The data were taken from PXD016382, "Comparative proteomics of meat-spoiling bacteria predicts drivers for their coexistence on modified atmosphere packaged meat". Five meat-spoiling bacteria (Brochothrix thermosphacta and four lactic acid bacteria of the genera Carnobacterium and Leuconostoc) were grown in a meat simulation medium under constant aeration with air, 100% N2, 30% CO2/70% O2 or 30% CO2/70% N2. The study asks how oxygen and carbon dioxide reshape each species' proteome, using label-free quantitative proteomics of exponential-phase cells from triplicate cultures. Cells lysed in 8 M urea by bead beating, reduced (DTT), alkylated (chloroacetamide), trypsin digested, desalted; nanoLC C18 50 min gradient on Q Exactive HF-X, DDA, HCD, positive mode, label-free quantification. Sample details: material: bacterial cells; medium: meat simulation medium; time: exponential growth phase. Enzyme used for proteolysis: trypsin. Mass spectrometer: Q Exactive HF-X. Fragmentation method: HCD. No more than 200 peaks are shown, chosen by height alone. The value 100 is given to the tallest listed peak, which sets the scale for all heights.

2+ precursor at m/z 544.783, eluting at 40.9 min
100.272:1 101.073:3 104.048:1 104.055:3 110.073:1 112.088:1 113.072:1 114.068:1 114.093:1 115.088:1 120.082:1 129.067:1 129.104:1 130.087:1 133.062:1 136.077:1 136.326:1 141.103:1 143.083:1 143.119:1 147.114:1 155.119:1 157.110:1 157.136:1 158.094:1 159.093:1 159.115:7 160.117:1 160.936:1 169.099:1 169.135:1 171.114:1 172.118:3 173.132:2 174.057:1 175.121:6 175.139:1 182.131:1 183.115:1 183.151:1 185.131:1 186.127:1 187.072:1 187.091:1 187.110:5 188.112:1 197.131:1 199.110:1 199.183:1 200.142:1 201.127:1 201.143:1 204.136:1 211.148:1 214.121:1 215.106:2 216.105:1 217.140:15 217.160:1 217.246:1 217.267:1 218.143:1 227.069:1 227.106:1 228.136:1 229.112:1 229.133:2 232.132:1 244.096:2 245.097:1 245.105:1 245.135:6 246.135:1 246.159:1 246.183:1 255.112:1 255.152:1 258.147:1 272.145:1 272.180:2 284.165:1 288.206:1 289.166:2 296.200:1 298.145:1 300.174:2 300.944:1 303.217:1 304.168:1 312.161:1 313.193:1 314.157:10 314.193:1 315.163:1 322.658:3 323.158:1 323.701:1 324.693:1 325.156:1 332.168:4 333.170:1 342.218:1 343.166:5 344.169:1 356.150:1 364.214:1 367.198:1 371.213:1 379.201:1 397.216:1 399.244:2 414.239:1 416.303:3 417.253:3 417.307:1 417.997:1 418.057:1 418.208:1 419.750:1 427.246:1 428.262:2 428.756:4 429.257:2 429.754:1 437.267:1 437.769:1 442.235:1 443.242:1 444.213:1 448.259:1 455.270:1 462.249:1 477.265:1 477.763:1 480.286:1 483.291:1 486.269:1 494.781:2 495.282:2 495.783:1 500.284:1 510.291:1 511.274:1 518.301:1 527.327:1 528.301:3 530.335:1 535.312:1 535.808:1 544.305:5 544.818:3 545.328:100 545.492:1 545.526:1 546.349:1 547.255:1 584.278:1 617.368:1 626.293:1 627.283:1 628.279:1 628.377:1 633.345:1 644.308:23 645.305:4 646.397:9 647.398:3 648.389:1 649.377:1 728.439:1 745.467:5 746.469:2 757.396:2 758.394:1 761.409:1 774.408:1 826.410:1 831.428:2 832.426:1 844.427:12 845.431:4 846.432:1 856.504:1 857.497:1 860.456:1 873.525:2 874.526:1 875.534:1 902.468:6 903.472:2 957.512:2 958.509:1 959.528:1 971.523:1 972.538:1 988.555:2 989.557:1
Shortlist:
1. MLSIPEENR (very high, 99%)
Formula: C45H77N13O16S
Calculated mass: 1087.5332 Da
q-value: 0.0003
Precursor neutral mass: 1087.551 Da
Assignments:
m/z 644.308: y5
m/z 217.140: a2
m/z 844.427: y7
m/z 314.157: b3-H2O
m/z 175.121: y1
m/z 245.135: b2
m/z 332.168: b3
m/z 845.431: y7 iso1
m/z 322.658: y5++
m/z 104.055: immonium M
m/z 244.096: internal EN
m/z 289.166: y2
m/z 757.396: y6
m/z 957.512: y8
m/z 173.132: internal LS-CO
m/z 627.283: y5-NH3
m/z 418.208: y3
m/z 315.163: b3-H2O iso1
m/z 201.127: internal LS
m/z 427.246: b4-H2O
m/z 158.094: y1-NH3
m/z 323.158: y5++ iso1
m/z 958.509: y8 iso1
m/z 379.201: y6++
m/z 333.170: b3 iso1
m/z 183.115: internal LS-H2O
m/z 758.394: y6 iso1
m/z 547.255: y4
m/z 227.106: internal PE
m/z 112.088: immonium R-NH3
m/z 157.110: y1-H2O
m/z 183.151: internal IP-CO
m/z 846.432: y7 iso2
m/z 626.293: y5-H2O
m/z 356.150: internal PEE
m/z 211.148: internal IP
m/z 826.410: y7-H2O
m/z 199.110: internal PE-CO
m/z 245.097: internal EN iso1
Probable second peptide in the scan: SVAGEDILER (2+), giving b2 187.110, b3 258.147, y3 417.253, b5 444.213, y4 530.335, y6 774.408, y7 831.428, y8 902.468